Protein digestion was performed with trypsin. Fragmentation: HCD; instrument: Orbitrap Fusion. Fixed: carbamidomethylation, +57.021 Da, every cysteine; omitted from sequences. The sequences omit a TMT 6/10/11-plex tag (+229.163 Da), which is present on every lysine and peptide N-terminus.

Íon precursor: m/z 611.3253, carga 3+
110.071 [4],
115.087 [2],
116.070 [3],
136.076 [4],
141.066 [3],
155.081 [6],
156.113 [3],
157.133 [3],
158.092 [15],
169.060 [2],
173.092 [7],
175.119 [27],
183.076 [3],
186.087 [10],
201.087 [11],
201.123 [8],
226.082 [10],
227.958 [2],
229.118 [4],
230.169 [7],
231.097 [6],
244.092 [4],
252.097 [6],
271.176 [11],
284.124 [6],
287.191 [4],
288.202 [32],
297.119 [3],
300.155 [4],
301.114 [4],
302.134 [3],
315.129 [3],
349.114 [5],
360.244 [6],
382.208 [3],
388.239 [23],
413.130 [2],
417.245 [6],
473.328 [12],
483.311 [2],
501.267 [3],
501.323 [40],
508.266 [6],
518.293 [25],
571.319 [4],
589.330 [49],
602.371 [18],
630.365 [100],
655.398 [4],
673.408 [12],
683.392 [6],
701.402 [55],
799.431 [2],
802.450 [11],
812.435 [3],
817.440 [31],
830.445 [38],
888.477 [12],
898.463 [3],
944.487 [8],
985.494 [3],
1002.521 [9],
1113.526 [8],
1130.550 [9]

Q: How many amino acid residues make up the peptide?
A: 15 amino acid residues.

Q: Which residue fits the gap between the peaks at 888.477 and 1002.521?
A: A residue mass of 114.043, that of asparagine (N), matches the observed gap of 114.044.

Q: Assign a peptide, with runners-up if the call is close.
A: {"GTLEAENADLATELR": 0.99}

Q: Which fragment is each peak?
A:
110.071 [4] ?,
115.087 [2] ?,
116.070 [3] ?,
136.076 [4] ?,
141.066 [3] ?,
155.081 [6] internal-AT-H2O,
156.113 [3] ?,
157.133 [3] ?,
158.092 [15] y(1)-NH3,
169.060 [2] ?,
173.092 [7] internal-AT,
175.119 [27] y(1),
183.076 [3] internal-EA-H2O,
186.087 [10] internal-NA,
201.087 [11] internal-EA,
201.123 [8] internal-DL-CO,
226.082 [10] internal-EN-H2O,
227.958 [2] ?,
229.118 [4] internal-DL,
230.169 [7] intact tag,
231.097 [6] internal-TE,
244.092 [4] internal-EN,
252.097 [6] ?,
271.176 [11] y(2)-NH3,
284.124 [6] internal-ATE-H2O,
287.191 [4] b(1),
288.202 [32] y(2),
297.119 [3] internal-AEN-H2O,
300.155 [4] internal-ADL,
301.114 [4] internal-NAD,
302.134 [3] internal-ATE,
315.129 [3] internal-AEN,
349.114 [5] ?,
360.244 [6] a(2),
382.208 [3] ?,
388.239 [23] b(2),
413.130 [2] ?,
417.245 [6] y(3),
473.328 [12] a(3),
483.311 [2] b(3)-H2O,
501.267 [3] y(4)-NH3,
501.323 [40] b(3),
508.266 [6] ?,
518.293 [25] y(4),
571.319 [4] y(5)-H2O,
589.330 [49] y(5),
602.371 [18] a(4),
630.365 [100] b(4),
655.398 [4] ?,
673.408 [12] a(5),
683.392 [6] b(5)-H2O,
701.402 [55] b(5),
799.431 [2] y(7)-H2O,
802.450 [11] a(6),
812.435 [3] b(6)-H2O,
817.440 [31] y(7),
830.445 [38] b(6),
888.477 [12] y(8),
898.463 [3] ?,
944.487 [8] b(7),
985.494 [3] y(9)-NH3,
1002.521 [9] y(9),
1113.526 [8] b(9)-NH3,
1130.550 [9] b(9)

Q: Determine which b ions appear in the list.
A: b1, b2, b3, b4, b5, b6, b7 and b9.

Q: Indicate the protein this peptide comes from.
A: Myosin heavy chain, non-muscle (zip, Q99323), residues 1311 to 1325 (shared; other genes: 1).